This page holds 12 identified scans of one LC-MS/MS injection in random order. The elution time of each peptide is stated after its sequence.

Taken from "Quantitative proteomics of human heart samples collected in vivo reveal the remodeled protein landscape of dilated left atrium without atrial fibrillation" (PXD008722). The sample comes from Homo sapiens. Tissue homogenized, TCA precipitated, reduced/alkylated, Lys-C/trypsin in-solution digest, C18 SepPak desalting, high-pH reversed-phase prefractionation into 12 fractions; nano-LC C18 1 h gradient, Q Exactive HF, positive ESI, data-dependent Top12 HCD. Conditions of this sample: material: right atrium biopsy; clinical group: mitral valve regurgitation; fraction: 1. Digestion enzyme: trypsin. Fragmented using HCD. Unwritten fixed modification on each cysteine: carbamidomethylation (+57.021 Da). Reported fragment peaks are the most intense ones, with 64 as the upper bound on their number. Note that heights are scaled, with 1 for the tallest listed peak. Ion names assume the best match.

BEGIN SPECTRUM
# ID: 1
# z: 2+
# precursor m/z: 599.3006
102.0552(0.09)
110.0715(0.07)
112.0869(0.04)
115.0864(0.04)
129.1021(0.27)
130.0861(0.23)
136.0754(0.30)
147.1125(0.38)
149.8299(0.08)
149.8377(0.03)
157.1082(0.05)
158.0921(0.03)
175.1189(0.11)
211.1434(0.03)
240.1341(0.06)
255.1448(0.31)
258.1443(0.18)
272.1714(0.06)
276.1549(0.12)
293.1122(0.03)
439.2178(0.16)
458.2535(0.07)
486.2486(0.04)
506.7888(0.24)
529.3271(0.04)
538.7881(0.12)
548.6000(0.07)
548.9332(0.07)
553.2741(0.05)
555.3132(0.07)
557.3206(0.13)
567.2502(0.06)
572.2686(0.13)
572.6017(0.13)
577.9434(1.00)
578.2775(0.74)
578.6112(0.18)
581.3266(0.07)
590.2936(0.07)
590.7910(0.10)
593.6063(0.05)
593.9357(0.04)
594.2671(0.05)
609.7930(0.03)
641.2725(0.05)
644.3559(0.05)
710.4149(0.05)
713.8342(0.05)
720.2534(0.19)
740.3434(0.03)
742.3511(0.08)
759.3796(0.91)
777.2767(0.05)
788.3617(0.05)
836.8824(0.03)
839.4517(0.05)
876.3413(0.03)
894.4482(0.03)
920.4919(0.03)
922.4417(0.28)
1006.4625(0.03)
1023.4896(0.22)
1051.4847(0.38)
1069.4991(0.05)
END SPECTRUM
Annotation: y1 (147.1125); y2 (276.1549); y3 (439.2178); y5 (641.2725); y6 (740.3434); b4 (458.2535); b5 (557.3206); b6 (644.3559); b7 (759.3796); b8 (922.4417); b9 (1051.4847); y1-H2O (129.1021); y1-NH3 (130.0861); y2-H2O (258.1443); b7-NH3 (742.3511); a5 (529.3271); a8 (894.4482); a9 (1023.4896); p-H2O²⁺ (590.2936); p-NH3²⁺ (590.7910); internal YE (293.1122); immonium E (102.0552); immonium R-NH3 (112.0869); immonium Y (136.0754)
Candidates, best first:
- RMGIVSDYEK (99%)
RT (min): 21.8

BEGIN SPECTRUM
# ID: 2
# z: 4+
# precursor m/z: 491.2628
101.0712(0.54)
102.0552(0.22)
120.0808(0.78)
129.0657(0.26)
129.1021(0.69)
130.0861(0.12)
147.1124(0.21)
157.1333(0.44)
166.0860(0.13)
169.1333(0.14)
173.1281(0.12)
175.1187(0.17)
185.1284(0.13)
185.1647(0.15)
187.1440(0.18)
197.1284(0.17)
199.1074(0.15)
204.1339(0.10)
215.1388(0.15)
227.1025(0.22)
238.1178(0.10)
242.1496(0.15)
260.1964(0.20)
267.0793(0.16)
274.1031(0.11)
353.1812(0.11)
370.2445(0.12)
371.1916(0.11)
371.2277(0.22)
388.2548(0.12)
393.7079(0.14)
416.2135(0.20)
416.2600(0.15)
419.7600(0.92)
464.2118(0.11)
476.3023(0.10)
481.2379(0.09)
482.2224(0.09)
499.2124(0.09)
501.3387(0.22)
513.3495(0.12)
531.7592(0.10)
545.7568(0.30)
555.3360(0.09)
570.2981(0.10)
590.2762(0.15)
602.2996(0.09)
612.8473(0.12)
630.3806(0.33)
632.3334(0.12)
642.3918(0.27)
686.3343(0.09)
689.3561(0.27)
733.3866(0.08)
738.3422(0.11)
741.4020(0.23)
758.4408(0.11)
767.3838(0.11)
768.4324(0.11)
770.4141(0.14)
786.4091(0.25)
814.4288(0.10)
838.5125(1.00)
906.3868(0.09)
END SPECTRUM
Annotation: y1 (175.1187); y4 (513.3495); y5 (642.3918); y7 (838.5125); y7²⁺ (419.7600); y8²⁺ (476.3023); y10²⁺ (555.3360); y11²⁺ (612.8473); b2 (129.0657); b8 (738.3422); b10-H2O (906.3868); a2 (101.0712); internal DAS (274.1031); internal EKL (371.2277); internal PEPGT (482.2224); internal PGTQD (499.2124); immonium E (102.0552)
Candidates, best first:
- GAPEPGTQDASIPVEKLPR (99%)
Probable second peptide in the scan: ALKDEEKM[+15.9949]ELQEIQLK (4+, m/z 491.01): y1 (147.1124); b2 (185.1284); y2 (260.1964); y3 (388.2548); y4 (501.3387); y5 (630.3806); b6 (686.3343); y6 (758.4408); b7 (814.4288)
RT (min): 36.5

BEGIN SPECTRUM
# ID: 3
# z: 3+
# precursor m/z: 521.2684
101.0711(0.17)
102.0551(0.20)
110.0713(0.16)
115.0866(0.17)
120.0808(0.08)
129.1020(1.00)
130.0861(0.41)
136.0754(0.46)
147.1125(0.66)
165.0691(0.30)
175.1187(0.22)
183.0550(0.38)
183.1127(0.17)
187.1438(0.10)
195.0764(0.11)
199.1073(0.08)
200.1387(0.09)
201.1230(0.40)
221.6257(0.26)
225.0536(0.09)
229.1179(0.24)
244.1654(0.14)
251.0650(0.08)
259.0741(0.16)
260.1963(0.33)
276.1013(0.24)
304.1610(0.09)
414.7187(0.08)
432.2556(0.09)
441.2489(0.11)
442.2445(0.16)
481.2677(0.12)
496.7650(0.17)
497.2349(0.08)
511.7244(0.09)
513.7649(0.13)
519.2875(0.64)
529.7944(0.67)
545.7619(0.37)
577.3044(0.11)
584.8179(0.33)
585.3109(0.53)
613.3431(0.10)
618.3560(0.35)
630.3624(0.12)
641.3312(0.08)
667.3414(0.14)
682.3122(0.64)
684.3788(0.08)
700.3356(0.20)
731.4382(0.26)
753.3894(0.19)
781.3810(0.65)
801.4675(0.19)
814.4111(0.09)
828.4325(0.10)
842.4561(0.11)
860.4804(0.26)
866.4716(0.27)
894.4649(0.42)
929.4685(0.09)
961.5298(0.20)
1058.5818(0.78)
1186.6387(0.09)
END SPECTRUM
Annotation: y1 (175.1187); y2 (304.1610); y3 (432.2556); y4 (519.2875); y5 (618.3560); y6 (731.4382); y7 (860.4804); y8 (961.5298); y8²⁺ (481.2677); y9 (1058.5818); y9²⁺ (529.7944); y10 (1186.6387); y11²⁺ (667.3414); b2 (229.1179); y10-H2O²⁺ (584.8179); y10-NH3²⁺ (585.3109); a2 (201.1230); immonium Q (101.0711); immonium E (102.0551)
Candidates, best first:
- VEM[+15.9949]QPTELVSKER (99%)
RT (min): 21.0

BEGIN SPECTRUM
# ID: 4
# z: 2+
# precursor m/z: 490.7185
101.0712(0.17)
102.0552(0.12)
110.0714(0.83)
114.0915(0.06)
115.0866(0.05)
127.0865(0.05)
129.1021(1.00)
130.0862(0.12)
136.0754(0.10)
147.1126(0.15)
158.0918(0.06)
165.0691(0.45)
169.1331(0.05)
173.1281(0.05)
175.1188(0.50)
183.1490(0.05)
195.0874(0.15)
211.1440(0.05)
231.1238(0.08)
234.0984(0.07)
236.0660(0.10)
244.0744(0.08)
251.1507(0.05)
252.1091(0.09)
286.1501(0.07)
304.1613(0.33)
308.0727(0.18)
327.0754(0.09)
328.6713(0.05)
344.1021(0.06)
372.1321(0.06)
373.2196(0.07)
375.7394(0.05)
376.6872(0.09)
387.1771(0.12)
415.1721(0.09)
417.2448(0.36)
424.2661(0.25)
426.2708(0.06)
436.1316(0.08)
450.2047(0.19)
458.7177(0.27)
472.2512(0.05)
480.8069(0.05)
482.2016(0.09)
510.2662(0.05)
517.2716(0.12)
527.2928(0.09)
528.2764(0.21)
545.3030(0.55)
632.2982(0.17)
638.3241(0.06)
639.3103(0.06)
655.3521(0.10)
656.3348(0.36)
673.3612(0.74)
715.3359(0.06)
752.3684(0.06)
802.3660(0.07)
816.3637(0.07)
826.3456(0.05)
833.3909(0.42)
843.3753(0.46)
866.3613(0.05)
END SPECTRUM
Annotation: y1 (175.1188); y2 (304.1613); y3 (417.2448); y4 (545.3030); y5 (673.3612); y6 (833.3909); b2 (308.0727); b3 (436.1316); y1-NH3 (158.0918); y2-H2O (286.1501); y4-H2O (527.2928); y4-NH3 (528.2764); y5-H2O (655.3521); y5-NH3 (656.3348); y5-NH3²⁺ (328.6713); y6-NH3 (816.3637); b2-CH4SO (244.0744); b3-CH4SO (372.1321); p-CH4SO²⁺ (458.7177); p-NH3²⁺ (482.2016); immonium Q (101.0712); immonium E (102.0552)
Candidates, best first:
- M[+15.9949]CQQLER (99%)
RT (min): 9.3

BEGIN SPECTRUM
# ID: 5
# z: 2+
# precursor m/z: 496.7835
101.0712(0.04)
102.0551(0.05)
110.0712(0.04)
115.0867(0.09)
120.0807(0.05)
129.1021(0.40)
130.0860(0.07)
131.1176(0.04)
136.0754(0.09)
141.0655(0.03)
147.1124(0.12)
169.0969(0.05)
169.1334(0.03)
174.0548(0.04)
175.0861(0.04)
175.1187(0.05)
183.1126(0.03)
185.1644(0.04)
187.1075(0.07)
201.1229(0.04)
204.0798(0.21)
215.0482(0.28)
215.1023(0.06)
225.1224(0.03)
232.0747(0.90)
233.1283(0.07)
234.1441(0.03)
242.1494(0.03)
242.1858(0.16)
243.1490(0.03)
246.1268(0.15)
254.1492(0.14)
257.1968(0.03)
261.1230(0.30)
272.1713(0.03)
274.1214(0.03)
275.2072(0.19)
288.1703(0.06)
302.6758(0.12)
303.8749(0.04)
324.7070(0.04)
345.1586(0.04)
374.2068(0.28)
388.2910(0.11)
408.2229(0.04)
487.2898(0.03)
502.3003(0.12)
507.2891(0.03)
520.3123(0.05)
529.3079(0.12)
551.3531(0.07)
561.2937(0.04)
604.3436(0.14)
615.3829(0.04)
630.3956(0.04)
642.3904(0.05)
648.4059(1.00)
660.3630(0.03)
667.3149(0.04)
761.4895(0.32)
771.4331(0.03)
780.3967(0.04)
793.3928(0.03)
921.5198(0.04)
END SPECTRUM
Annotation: y1 (147.1124); y2 (275.2072); y3 (388.2910); y4 (551.3531); y5 (648.4059); y5²⁺ (324.7070); y6 (761.4895); y7 (921.5198); b2 (232.0747); b3 (345.1586); y1-H2O (129.1021); y1-NH3 (130.0860); y2-H2O (257.1968); a2 (204.0798); internal PY-CO (233.1283); internal LK (242.1858); internal CI-CO (246.1268); internal PY (261.1230); internal CI (274.1214); internal IPY (374.2068); internal IPYL (487.2898); internal PYLK (502.3003); immonium Y (136.0754)
Candidates, best first:
- ACIPYLKK (99%)
RT (min): 24.2

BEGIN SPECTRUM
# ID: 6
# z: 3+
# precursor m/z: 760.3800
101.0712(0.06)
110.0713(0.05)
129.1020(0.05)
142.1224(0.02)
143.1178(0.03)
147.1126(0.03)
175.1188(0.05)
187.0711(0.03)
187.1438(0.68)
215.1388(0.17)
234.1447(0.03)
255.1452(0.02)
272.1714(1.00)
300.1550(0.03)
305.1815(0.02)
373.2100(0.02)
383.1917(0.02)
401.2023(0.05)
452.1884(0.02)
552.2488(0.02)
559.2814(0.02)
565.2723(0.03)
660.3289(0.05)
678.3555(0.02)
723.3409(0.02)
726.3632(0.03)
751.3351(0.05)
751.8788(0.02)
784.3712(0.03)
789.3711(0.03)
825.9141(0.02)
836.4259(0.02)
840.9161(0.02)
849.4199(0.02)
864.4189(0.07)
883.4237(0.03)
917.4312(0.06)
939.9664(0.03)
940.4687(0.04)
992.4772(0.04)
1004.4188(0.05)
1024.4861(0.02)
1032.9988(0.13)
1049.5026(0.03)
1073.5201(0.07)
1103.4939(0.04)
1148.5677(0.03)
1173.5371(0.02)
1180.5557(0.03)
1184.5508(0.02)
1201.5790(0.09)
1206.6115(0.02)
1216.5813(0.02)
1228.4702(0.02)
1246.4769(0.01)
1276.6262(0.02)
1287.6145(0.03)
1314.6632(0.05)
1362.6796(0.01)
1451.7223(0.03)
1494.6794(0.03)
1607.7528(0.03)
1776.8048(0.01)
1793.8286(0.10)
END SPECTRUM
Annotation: y1 (175.1188); y2 (272.1714); y5 (559.2814); y6 (660.3289); y7 (789.3711); y8 (917.4312); y10 (1073.5201); y11 (1201.5790); y12 (1314.6632); y13 (1451.7223); y13²⁺ (726.3632); y15²⁺ (825.9141); y16²⁺ (883.4237); y17²⁺ (939.9664); y19²⁺ (1032.9988); b2 (215.1388); b4 (401.2023); b11 (1206.6115); y2-NH3 (255.1452); y11-NH3 (1184.5508); y19-NH3²⁺ (1024.4861); b4-H2O (383.1917); a2 (187.1438); a4 (373.2100); internal GE (187.0711); internal LGE (300.1550); internal DAQH (452.1884); immonium Q (101.0712); immonium H (110.0713); y17²⁺ iso1 (940.4687)
Candidates, best first:
- TLGEIDAQHIQGVQETATDPR (99%)
Probable second peptide in the scan: ARICCDLDVLASK (2+, m/z 760.88): y1 (147.1126); y2 (234.1447); y3 (305.1815); b9 (1103.4939); b10 (1216.5813); b11 (1287.6145)
RT (min): 37.5

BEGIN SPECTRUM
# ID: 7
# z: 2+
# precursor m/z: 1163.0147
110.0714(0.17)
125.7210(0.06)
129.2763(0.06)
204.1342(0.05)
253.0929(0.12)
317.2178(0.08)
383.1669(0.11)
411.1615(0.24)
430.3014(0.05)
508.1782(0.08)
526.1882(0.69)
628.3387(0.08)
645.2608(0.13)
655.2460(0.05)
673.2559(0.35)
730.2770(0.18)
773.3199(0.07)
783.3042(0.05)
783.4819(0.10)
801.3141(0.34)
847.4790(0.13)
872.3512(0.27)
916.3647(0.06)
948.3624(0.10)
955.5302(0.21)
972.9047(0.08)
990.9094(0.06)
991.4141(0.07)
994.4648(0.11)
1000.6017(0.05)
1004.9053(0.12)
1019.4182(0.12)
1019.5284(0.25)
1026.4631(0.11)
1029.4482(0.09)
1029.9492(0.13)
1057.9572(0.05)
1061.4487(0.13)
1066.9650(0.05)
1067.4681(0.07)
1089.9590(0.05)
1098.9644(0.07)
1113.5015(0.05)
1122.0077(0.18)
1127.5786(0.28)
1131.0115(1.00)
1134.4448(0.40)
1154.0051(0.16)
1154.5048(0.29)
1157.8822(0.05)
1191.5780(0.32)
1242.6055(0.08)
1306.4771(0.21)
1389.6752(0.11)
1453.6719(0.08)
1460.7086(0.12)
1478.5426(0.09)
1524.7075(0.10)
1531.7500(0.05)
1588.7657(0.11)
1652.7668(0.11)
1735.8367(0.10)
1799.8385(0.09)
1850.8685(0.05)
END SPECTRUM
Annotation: y2 (204.1342); y3 (317.2178); y4 (430.3014); y7 (847.4790); y9 (1019.5284); y11 (1191.5780); y13 (1453.6719); y14 (1524.7075); y16 (1652.7668); y17 (1799.8385); y19²⁺ (1026.4631); b4 (411.1615); b5 (526.1882); b6 (673.2559); b7 (730.2770); b8 (801.3141); b9 (872.3512); b10 (1019.4182); b11 (1134.4448); b15 (1478.5426); b18²⁺ (948.3624); b19²⁺ (1004.9053); b20²⁺ (1061.4487); b21²⁺ (1089.9590); y7-CH4SO (783.4819); y9-CH4SO (955.5302); y11-CH4SO (1127.5786); y12-CH4SO (1242.6055); y13-CH4SO (1389.6752); y14-CH4SO (1460.7086); y15-CH4SO (1531.7500); y16-CH4SO (1588.7657); y17-CH4SO (1735.8367); y18-CH4SO (1850.8685); y19-CH4SO²⁺ (994.4648); b5-H2O (508.1782); b6-H2O (655.2460); b8-H2O (783.3042); a4 (383.1669); a6 (645.2608); a8 (773.3199); p-CH4SO²⁺ (1131.0115); p-H2O²⁺ (1154.0051); p-NH3²⁺ (1154.5048); internal HD (253.0929); immonium H (110.0714)
Candidates, best first:
- SGEHDFGAAFDGDGDRNM[+15.9949]ILGK (99%)
RT (min): 37.8

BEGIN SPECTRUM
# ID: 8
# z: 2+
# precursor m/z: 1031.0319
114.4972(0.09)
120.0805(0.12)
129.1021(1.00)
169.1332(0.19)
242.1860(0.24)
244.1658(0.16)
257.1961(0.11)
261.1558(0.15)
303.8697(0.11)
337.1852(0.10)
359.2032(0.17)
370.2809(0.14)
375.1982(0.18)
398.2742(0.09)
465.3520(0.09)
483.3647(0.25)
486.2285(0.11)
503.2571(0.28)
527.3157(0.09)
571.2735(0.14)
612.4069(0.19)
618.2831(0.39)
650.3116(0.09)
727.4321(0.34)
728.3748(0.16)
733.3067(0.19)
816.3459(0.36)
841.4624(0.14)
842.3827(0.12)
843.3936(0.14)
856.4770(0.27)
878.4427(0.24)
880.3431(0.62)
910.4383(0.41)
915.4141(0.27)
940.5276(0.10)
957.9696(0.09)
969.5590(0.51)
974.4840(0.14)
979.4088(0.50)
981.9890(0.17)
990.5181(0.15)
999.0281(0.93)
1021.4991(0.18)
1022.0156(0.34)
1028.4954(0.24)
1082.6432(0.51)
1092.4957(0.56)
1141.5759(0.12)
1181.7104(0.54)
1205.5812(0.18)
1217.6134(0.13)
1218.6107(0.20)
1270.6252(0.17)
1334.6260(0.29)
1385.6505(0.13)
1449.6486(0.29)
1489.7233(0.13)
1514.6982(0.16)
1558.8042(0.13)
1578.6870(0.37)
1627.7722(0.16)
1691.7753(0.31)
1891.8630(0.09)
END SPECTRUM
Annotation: y2 (261.1558); y3 (375.1982); y4 (503.2571); y5 (618.2831); y6 (733.3067); y7 (880.3431); y8 (979.4088); y9 (1092.4957); y10 (1205.5812); y11 (1334.6260); y12 (1449.6486); y13 (1578.6870); y14 (1691.7753); y15²⁺ (910.4383); y16²⁺ (974.4840); b2 (242.1860); b3 (370.2809); b4 (483.3647); b5 (612.4069); b6 (727.4321); b7 (856.4770); b8 (969.5590); b9 (1082.6432); b10 (1181.7104); b13 (1558.8042); b16²⁺ (957.9696); y1-H2O (129.1021); y4-NH3 (486.2285); y7-CH4SO (816.3459); y8-CH4SO (915.4141); y9-CH4SO (1028.4954); y10-CH4SO (1141.5759); y11-CH4SO (1270.6252); y12-CH4SO (1385.6505); y13-CH4SO (1514.6982); y14-CH4SO (1627.7722); y15-CH4SO²⁺ (878.4427); b4-H2O (465.3520); p-CH4SO²⁺ (999.0281); p-H2O²⁺ (1022.0156); internal KK (257.1961)
Candidates, best first:
- IKKLEDEILVM[+15.9949]DDQNNK (99%)
RT (min): 30.3

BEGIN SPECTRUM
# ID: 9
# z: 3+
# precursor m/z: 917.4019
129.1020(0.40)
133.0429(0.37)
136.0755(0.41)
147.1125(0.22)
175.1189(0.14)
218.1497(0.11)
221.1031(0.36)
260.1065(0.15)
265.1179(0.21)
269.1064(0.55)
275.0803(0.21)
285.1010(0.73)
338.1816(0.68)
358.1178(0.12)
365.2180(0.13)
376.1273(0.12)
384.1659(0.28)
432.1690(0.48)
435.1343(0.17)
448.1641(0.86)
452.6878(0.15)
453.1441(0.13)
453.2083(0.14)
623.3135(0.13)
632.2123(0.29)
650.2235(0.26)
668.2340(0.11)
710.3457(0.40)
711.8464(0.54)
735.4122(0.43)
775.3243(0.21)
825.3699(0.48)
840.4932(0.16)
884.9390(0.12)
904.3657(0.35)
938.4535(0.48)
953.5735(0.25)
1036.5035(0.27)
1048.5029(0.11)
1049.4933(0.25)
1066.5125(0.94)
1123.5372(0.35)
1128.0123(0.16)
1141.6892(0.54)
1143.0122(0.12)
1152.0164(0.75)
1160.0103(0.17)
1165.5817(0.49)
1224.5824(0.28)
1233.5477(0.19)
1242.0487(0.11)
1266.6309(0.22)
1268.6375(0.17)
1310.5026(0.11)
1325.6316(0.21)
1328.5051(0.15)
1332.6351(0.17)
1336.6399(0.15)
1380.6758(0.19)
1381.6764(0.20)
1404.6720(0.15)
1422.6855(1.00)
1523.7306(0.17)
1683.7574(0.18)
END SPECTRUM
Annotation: y1 (147.1125); y2 (218.1497); y3 (365.2180); y6 (735.4122); y9 (1036.5035); y10 (1123.5372); y11 (1224.5824); y12 (1325.6316); y13 (1422.6855); y13²⁺ (711.8464); y14 (1523.7306); y15 (1683.7574); y20²⁺ (1152.0164); y21²⁺ (1233.5477); b2 (285.1010); b3 (448.1641); b6 (775.3243); b7 (904.3657); b7²⁺ (452.6878); b10 (1328.5051); y1-H2O (129.1020); y13-H2O (1404.6720); y20-H2O²⁺ (1143.0122); b2-CH4SO (221.1031); b3-CH4SO (384.1659); b10-H2O (1310.5026); internal EYC-H2O (435.1343); internal EYC (453.1441); immonium C(cam) (133.0429); immonium Y (136.0755)
Candidates, best first:
- M[+15.9949]HYPMVEYCTPTTSGEDVRDFAK (95%)
RT (min): 40.8

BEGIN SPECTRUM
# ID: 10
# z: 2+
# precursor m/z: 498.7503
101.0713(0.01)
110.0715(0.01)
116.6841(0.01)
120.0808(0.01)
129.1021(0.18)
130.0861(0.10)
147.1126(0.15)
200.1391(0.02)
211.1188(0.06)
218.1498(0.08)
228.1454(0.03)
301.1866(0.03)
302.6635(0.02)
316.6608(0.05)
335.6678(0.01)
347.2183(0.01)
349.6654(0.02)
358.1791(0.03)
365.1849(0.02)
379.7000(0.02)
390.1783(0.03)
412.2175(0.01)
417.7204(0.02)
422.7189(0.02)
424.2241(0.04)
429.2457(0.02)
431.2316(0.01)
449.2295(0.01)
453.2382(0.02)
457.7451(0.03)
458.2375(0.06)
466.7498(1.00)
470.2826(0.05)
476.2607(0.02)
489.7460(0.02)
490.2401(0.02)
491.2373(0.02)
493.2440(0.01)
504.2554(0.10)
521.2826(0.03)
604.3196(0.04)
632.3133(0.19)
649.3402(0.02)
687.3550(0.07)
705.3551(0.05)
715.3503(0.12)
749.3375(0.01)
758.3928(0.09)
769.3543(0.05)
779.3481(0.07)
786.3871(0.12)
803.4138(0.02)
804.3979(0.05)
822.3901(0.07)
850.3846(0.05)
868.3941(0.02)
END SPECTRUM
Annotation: y1 (147.1126); y2 (218.1498); y3 (365.1849); y4 (493.2440); y6 (769.3543); b2 (228.1454); b4 (504.2554); b5 (632.3133); b5²⁺ (316.6608); b6 (779.3481); b6²⁺ (390.1783); b7 (850.3846); y1-H2O (129.1021); y1-NH3 (130.0861); y2-H2O (200.1391); y3-CH4SO (301.1866); y4-CH4SO (429.2457); y6-CH4SO (705.3551); b2-NH3 (211.1188); b6-CH4SO (715.3503); b7-CH4SO (786.3871); a3 (347.2183); a4 (476.2607); a5 (604.3196); a7 (822.3901); p-CH4SO²⁺ (466.7498); p-H2O²⁺ (489.7460); p-NH3²⁺ (490.2401); immonium Q (101.0713); immonium F (120.0808)
Candidates, best first:
- ARFEQM[+15.9949]AK (99%)
RT (min): 7.1

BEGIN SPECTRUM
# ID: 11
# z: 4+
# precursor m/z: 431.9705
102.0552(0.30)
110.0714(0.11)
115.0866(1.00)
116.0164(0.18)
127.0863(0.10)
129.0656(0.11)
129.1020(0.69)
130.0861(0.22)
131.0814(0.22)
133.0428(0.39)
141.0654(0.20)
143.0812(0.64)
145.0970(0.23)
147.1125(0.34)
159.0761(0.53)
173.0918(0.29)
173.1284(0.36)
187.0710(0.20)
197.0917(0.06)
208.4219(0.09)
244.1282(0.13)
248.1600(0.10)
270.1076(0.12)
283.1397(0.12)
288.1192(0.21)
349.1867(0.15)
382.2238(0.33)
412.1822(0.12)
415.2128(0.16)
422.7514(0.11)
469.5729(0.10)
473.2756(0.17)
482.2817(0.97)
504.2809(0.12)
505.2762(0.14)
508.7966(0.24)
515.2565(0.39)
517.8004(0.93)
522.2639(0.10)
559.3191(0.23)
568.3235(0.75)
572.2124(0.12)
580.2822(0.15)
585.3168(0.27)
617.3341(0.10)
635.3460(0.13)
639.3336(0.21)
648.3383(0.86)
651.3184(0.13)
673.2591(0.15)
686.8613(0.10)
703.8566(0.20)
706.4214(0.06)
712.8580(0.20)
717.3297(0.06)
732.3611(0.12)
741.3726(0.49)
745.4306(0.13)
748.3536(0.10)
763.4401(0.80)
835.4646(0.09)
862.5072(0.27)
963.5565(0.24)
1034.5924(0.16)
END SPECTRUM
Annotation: y1 (147.1125); y2 (248.1600); y6 (706.4214); y7 (763.4401); y7²⁺ (382.2238); y8 (862.5072); y9 (963.5565); y9²⁺ (482.2817); y10 (1034.5924); y10²⁺ (517.8004); y11²⁺ (568.3235); y12²⁺ (648.3383); y13²⁺ (712.8580); y14²⁺ (741.3726); b2 (143.0812); b3 (244.1282); y1-H2O (129.1020); y1-NH3 (130.0861); y7-H2O (745.4306); y8-H2O²⁺ (422.7514); y9-H2O²⁺ (473.2756); y10-H2O²⁺ (508.7966); y11-H2O²⁺ (559.3191); y12-H2O²⁺ (639.3336); y13-H2O²⁺ (703.8566); y14-H2O²⁺ (732.3611); b4-H2O (283.1397); b5-H2O (412.1822); b6-H2O (572.2124); b7-H2O (673.2591); a2 (115.0866); internal TG-CO (131.0814); internal TG-H2O (141.0654); internal AT-CO (145.0970); internal TG (159.0761); internal AT (173.0918); internal GE (187.0710); internal TGE-H2O (270.1076); internal TGE (288.1192); immonium E (102.0552); immonium C(cam) (133.0428)
Candidates, best first:
- AATGECTATVGKRSSTK (99%)
RT (min): 7.2

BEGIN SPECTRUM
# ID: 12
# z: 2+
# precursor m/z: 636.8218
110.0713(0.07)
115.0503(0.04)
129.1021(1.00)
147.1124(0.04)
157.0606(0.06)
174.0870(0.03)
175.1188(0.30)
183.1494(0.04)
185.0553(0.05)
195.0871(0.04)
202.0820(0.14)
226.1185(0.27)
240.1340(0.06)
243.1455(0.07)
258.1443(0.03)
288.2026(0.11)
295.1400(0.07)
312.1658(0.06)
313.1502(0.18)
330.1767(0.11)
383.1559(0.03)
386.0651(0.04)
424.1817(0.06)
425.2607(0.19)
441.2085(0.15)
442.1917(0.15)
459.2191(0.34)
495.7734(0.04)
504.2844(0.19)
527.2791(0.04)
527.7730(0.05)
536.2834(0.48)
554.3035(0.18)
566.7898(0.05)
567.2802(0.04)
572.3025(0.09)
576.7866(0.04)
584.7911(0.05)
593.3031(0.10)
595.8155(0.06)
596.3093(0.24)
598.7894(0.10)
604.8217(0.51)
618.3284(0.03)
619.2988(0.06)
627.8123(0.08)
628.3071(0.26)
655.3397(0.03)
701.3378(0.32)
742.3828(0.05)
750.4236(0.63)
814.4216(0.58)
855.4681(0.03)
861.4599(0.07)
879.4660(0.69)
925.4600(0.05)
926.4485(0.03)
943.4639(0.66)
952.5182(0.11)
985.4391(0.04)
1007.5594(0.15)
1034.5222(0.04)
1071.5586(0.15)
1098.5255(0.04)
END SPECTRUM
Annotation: y1 (175.1188); y2 (288.2026); y3 (425.2607); y4 (554.3035); y5 (701.3378); y6 (814.4216); y7 (943.4639); y8 (1071.5586); y8²⁺ (536.2834); y9²⁺ (593.3031); b2 (202.0820); b3 (330.1767); b4 (459.2191); b5 (572.3025); b8 (985.4391); b9 (1098.5255); y6-CH4SO (750.4236); y7-CH4SO (879.4660); y7-H2O (925.4600); y8-CH4SO (1007.5594); y8-CH4SO²⁺ (504.2844); y8-H2O²⁺ (527.2791); y8-NH3²⁺ (527.7730); y9-NH3²⁺ (584.7911); b2-NH3 (185.0553); b3-H2O (312.1658); b3-NH3 (313.1502); b4-H2O (441.2085); b4-NH3 (442.1917); b6-CH4SO (655.3397); b9-CH4SO (1034.5222); a2 (174.0870); p-CH4SO²⁺ (604.8217); p-H2O²⁺ (627.8123); p-NH3²⁺ (628.3071); internal KE-H2O (240.1340); internal NK (243.1455); internal KE (258.1443); immonium H (110.0713)
Candidates, best first:
- SNKEIM[+15.9949]EHIR (99%)
RT (min): 10.0